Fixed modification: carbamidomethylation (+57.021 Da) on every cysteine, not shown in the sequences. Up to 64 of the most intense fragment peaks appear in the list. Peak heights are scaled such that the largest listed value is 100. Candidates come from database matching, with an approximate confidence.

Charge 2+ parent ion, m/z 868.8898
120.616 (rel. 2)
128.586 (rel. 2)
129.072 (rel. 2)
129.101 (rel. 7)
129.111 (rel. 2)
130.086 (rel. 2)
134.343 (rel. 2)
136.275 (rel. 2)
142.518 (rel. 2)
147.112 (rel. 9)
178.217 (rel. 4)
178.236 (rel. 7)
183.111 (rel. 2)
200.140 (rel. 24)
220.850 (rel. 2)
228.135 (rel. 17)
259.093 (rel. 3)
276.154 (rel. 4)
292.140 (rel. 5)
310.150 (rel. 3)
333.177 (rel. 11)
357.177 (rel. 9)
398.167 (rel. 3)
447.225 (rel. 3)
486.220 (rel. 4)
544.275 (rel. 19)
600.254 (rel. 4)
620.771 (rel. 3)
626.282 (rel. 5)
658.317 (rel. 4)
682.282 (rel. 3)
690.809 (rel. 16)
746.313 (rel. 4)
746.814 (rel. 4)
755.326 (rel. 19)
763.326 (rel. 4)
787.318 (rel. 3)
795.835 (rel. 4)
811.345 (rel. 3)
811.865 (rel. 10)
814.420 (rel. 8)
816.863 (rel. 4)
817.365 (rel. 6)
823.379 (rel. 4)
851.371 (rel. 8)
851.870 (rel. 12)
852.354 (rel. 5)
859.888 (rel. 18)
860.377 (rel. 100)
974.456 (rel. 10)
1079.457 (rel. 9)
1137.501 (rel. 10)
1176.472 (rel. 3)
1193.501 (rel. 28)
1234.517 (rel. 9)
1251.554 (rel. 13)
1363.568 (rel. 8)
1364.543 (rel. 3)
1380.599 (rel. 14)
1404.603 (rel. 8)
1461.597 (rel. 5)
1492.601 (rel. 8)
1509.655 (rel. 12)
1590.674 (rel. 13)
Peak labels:
y1-H2O	129.101
y1-NH3	130.086
y1	147.112
a2	200.140
b2	228.135
internal-EE	259.093
y2	276.154
y3	333.177
b3	357.177
internal-PNGE	398.167
y4	447.225
b4	486.220
y5	544.275
y10^2+	626.282
y6	658.317
y11-NH3^2+	682.282
y11^2+	690.809
y12-NH3^2+	746.814
y12^2+	755.326
b6	763.326
b13-NH3^2+	787.318
b13^2+	795.835
y13^2+	811.865
y7	814.420
parent-H2O^2+	859.888
parent-NH3^2+	860.377
y8	974.456
b8	1079.457
y9	1137.501
b9-NH3	1176.472
b9	1193.501
y10-NH3	1234.517
y10	1251.554
y11-NH3	1363.568
y11	1380.599
b11	1404.603
y12-NH3	1492.601
y12	1509.655
b13	1590.674
Call: NLEENYCRNPNGEK
Conf.: firm
Also possible: none found
Modifications: only the fixed ones
Elemental formula: C70H109N23O27S
Precursor mass error: +3.8 ppm
Explained intensity: 82%
Backbone bonds with an ion: 13 of 13
Observed mass: 1735.765 Da
Residues the ladder does not order: none

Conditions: The digest was prepared with trypsin. How were the spectra acquired? On Orbitrap Fusion Lumos, using HCD.